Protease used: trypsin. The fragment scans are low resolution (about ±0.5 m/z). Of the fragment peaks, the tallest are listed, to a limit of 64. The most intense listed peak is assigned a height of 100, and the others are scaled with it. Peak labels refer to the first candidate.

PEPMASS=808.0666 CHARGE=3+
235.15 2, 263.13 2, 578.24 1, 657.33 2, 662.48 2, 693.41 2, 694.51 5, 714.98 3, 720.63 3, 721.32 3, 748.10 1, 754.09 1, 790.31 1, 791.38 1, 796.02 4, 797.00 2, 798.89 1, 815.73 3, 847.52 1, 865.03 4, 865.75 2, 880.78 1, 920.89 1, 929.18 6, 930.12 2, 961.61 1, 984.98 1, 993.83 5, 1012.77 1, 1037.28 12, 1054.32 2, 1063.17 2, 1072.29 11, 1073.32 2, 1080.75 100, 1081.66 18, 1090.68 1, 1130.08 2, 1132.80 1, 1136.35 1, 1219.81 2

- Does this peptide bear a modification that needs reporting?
  Yes. Mods: a heavy SILAC label on R16 and a heavy SILAC label on K20.

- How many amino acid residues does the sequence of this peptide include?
  The peptide has 20 residues.

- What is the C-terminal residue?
  The residue is lysine (K).

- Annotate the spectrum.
  694.51  b6
815.73  y13²⁺
865.03  y14²⁺
929.18  y15²⁺
993.83  y16²⁺
1037.28  y17²⁺
1080.75  y18²⁺

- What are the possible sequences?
  - YVSSEQVSEEEINHER[Label:13C(6)15N(4)]EVLK[Label:13C(6)15N(2)] (0.99)